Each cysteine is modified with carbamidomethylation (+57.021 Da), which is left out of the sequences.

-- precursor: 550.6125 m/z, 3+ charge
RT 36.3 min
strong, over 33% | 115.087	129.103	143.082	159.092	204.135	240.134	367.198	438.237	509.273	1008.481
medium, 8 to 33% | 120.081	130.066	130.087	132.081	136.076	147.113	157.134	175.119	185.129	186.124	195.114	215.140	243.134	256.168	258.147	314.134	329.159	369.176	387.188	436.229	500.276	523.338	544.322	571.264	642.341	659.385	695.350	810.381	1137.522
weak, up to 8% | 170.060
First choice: AALEKEPTDWAAYGK
Probability: 99%
Mods: none
Matched intensity: 83%
Backbone bonds with an ion: 11 of 14
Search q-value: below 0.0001
Taxon: Streptomyces peucetius
Neutral mass: 1648.816 Da
Order taken from the database: E4-K5, P7-T8
Fragment annotation: 115.087 = a2, 129.103 = y1-H2O, 130.087 = y1-NH3, 136.076 = Y immonium, 143.082 = b2, 147.113 = y1, 157.134 = int(AL-CO), 159.092 = W immonium, 185.129 = int(AL), 186.124 = y2-H2O, 204.135 = y2, 215.140 = int(LE-CO), 240.134 = int(EK-H2O), 243.134 = int(LE), 256.168 = b3, 258.147 = int(EK), 314.134 = int(PTD), 329.159 = int(WAA), 367.198 = y3, 369.176 = int(EKE-H2O), 387.188 = int(EKE), 438.237 = y4, 500.276 = int(LEKE), 509.273 = y5, 642.341 = b6, 695.350 = y6, 810.381 = y7, 1008.481 = y9, 1137.522 = y10

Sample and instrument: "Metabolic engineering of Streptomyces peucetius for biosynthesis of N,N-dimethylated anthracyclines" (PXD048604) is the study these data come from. The sample is from Streptomyces peucetius subsp. caesius. Digestion: trypsin. MS2 spectra: HCD, acquired on Q Exactive HF.